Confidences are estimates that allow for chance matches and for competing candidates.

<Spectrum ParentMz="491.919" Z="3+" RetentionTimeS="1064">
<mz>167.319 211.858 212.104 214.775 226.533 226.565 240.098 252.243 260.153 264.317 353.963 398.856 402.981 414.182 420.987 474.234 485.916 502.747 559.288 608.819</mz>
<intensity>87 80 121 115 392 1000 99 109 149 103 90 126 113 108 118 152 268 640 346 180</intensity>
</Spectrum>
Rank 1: QEVLGGAGQDTSRR, probability 90%
Calculated monoisotopic mass: 1472.7332 Da; Share of listed intensity explained: 42%; Backbone bonds with an ion: 5 of 13; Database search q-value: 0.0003; Species: Fervidobacterium pennivorans; Residues whose order the peaks leave open: Q1-E2, G6-D10, T11-R14
Annotation:
  260.153 y(4)²⁺
  474.234 y(9)²⁺
  502.747 y(10)²⁺
  559.288 y(11)²⁺
  608.819 y(12)²⁺
  240.098 b(2)-H2O
  485.916 precursor-H2O³⁺

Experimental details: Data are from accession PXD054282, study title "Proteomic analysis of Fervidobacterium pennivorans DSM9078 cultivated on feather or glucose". Organism: Fervidobacterium pennivorans DSM 9078. Recorded for this sample: strain: DSM 9078; genome: CP003260. Digestion of the proteins employed trypsin. The peptides were measured on Orbitrap Exploris 480.